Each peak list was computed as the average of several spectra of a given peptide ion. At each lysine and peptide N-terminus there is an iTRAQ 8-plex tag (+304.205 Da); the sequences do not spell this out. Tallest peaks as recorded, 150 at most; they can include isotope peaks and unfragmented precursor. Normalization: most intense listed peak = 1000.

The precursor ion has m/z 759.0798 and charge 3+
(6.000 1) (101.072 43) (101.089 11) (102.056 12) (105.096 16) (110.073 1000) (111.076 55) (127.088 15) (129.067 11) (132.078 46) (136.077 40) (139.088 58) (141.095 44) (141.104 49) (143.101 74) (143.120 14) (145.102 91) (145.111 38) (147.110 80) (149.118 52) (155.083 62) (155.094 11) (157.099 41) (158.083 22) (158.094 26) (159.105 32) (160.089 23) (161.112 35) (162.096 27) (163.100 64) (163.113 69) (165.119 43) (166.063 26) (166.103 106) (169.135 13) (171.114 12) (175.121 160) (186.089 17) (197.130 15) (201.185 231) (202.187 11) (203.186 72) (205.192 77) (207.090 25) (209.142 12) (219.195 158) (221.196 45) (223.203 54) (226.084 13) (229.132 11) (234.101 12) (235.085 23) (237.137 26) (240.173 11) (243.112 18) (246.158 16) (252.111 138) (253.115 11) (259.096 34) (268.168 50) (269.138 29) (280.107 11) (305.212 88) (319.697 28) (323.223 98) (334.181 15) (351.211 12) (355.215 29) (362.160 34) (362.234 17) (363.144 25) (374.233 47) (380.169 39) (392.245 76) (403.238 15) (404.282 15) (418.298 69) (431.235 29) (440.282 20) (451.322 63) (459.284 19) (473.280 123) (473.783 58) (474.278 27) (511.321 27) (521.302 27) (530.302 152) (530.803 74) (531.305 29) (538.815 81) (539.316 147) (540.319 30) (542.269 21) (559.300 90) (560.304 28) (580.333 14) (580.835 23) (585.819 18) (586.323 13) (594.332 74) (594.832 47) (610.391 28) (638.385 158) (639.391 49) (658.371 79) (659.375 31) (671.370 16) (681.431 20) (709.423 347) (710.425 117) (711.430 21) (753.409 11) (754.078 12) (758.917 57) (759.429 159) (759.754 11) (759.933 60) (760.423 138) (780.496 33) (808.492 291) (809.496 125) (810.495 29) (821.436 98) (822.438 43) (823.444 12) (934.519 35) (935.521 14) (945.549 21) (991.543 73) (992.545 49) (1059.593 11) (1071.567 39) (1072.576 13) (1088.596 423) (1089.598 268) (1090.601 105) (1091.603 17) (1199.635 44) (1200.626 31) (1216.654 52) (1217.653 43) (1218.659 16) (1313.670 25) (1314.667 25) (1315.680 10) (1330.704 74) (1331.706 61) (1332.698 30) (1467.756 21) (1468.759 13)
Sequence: SFVAVHNQPGLYVGQQAR (0.99)
Modifications: only the fixed ones; Elemental formula: C95[13C]7H159N30[15N]O28; Calculated monoisotopic mass: 2274.2176 Da; Explained intensity: 67%; Bonds covered: 15 of 17; Protein: Outer membrane protein Slp (slp, P37194); Residues: 37-54
Fragment ions: [(101.072, "imm. Q"), (110.073, "imm. H"), (111.076, "imm. H isotope"), (127.088, "int. PG-28"), (136.077, "imm. Y"), (143.120, "int. VA-28"), (155.083, "int. PG"), (157.099, "int. VG"), (158.094, "y1-17"), (171.114, "int. VA"), (175.121, "y1"), (186.089, "int. GQ"), (209.142, "int. VH-28"), (229.132, "y2-17"), (237.137, "int. VH"), (243.112, "int. NQ"), (246.158, "y2"), (252.111, "int. HN"), (253.115, "int. HN isotope"), (268.168, "int. PGL"), (305.212, "tag ion"), (334.181, "int. GLY"), (380.169, "int. HNQ"), (392.245, "b1"), (431.235, "int. PGLY"), (473.280, "b6^2"), (473.783, "b6^2 isotope"), (474.278, "b6^2 2nd isotope"), (511.321, "a2"), (521.302, "b2-18"), (530.302, "b7^2"), (530.803, "b7^2 isotope"), (531.305, "b7^2 2nd isotope"), (539.316, "b2"), (540.319, "b2 isotope"), (542.269, "y5-17"), (559.300, "y5"), (560.304, "y5 isotope"), (585.819, "b8-17^2"), (586.323, "b8-17^2 isotope"), (594.332, "b8^2"), (594.832, "b8^2 isotope"), (610.391, "a3"), (638.385, "b3"), (639.391, "b3 isotope"), (658.371, "y6"), (659.375, "y6 isotope"), (671.370, "b10^2"), (681.431, "a4"), (709.423, "b4"), (710.425, "b4 isotope"), (711.430, "b4 2nd isotope"), (753.409, "precursor-17^3"), (780.496, "a5"), (808.492, "b5"), (809.496, "b5 isotope"), (810.495, "b5 2nd isotope"), (821.436, "y7"), (822.438, "y7 isotope"), (823.444, "y7 2nd isotope"), (934.519, "y8"), (935.521, "y8 isotope"), (945.549, "b6"), (991.543, "y9"), (992.545, "y9 isotope"), (1059.593, "b7"), (1071.567, "y10-17"), (1072.576, "y10-17 isotope"), (1088.596, "y10"), (1089.598, "y10 isotope"), (1090.601, "y10 2nd isotope"), (1091.603, "y10 3rd isotope"), (1199.635, "y11-17"), (1200.626, "y11-17 isotope"), (1216.654, "y11"), (1217.653, "y11 isotope"), (1218.659, "y11 2nd isotope"), (1313.670, "y12-17"), (1314.667, "y12-17 isotope"), (1315.680, "y12-17 2nd isotope"), (1330.704, "y12"), (1331.706, "y12 isotope"), (1332.698, "y12 2nd isotope"), (1467.756, "y13"), (1468.759, "y13 isotope")]

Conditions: Organism(s): Escherichia coli. The fragments were produced by HCD.